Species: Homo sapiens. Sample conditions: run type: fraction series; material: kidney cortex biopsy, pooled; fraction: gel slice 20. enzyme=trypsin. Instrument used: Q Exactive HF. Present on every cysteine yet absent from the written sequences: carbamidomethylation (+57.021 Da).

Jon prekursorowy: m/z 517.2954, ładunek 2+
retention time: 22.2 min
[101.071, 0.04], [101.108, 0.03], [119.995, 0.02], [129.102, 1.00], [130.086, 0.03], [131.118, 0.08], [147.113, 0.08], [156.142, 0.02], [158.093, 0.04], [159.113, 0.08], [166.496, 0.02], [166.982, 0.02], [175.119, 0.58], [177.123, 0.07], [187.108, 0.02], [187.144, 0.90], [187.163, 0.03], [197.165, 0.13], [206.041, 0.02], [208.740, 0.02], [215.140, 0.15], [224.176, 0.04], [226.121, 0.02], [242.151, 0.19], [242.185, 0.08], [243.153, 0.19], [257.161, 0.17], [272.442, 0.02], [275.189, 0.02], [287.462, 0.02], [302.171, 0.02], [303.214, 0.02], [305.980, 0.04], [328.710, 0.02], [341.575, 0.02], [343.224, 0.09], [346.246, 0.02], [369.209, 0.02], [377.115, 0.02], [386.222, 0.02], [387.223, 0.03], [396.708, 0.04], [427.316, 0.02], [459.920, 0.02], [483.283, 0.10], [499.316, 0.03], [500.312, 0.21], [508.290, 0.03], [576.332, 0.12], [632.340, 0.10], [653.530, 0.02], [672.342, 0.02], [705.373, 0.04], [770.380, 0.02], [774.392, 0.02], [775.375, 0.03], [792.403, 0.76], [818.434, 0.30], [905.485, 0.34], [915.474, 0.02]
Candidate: KLSECLKR
P(correct): 0.99
Chemical formula: C43H80N14O13S
Error: +1.2 ppm
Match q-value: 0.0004
Protein match: Apoptosis regulator BAX (BAX, Q07812)
Species: Homo sapiens
Observed mass: 1032.576 Da
Residues whose order the peaks leave open: C5-L6
Ion assignments: 101.108 a1, 158.093 y1-NH3, 175.119 y1, 224.176 b2-H2O, 242.185 b2, 303.214 y2, 377.115 internal SEC, 396.708 y6++, 508.290 parent-H2O++, 576.332 y4, 705.373 y5, 774.392 y6-H2O, 775.375 y6-NH3, 792.403 y6, 905.485 y7